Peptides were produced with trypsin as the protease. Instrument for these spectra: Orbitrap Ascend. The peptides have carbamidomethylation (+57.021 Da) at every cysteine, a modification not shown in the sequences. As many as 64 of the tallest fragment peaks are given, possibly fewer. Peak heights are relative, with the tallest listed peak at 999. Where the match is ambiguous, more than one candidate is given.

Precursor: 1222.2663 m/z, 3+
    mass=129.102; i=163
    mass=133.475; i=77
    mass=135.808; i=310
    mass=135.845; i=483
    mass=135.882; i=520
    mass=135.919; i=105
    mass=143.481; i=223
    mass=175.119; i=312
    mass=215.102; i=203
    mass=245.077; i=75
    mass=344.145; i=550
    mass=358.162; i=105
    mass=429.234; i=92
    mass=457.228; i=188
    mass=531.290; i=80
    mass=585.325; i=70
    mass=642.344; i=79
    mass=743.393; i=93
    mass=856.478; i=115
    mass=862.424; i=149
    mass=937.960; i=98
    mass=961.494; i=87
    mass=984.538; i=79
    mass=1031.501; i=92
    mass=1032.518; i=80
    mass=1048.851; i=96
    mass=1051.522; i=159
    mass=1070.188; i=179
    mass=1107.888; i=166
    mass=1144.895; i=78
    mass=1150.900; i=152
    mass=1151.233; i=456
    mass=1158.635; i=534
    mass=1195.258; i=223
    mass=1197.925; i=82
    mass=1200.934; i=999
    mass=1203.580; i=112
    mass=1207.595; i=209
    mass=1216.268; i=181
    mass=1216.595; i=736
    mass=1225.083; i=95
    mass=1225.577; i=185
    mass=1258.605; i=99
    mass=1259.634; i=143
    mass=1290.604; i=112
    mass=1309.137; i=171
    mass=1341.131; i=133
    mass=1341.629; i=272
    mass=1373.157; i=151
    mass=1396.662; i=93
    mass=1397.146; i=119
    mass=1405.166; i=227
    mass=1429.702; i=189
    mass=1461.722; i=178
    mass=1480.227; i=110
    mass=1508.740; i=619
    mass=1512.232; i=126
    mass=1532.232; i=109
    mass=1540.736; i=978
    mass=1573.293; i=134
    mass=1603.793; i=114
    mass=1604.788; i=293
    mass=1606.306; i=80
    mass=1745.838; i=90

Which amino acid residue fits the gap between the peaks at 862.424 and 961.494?
The gap amounts to 99.070; the matching residue is valine (V) at residue mass 99.068.

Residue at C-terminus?
R (arginine).

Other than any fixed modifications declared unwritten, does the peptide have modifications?
Yes. On the peptide: oxidation on M12.

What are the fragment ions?
175.119 → y1
215.102 → b2
245.077 → int. DE
344.145 → b3
358.162 → int. DEL
429.234 → a4
457.228 → b4
531.290 → y4
585.325 → b5
642.344 → b6
743.393 → b7
856.478 → b8
862.424 → y7
937.960 → y16 2+
961.494 → y8
984.538 → b9
1031.501 → b18 2+
1051.522 → y18 2+
1107.888 → y29 3+
1150.900 → y30 3+
1151.233 → y30 3+ 13C
1200.934 → p-CH4SO 3+
1203.580 → b21 2+
1216.268 → p-H2O 3+
1216.595 → p-NH3 3+
1225.083 → y21 2+
1225.577 → y21 2+ 13C
1258.605 → y22-CH4SO 2+
1290.604 → y22 2+
1309.137 → y23-CH4SO 2+
1341.131 → y23 2+
1341.629 → y23 2+ 13C
1373.157 → y24-CH4SO 2+
1396.662 → y24-NH3 2+
1405.166 → y24 2+
1480.227 → y26-CH4SO 2+
1508.740 → y27-CH4SO 2+
1512.232 → y26 2+
1532.232 → y27-NH3 2+
1540.736 → y27 2+
1603.793 → y14
1604.788 → y28 2+
1745.838 → b31 2+

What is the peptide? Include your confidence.
VDELKGTLQTMM(ox)AENIRDNTELNAVTTELQDR (90%); else VDELKGTLQTM(ox)MAENIRDNTELNAVTTELQDR (10%)
Positional isomers that this scan does not fully resolve.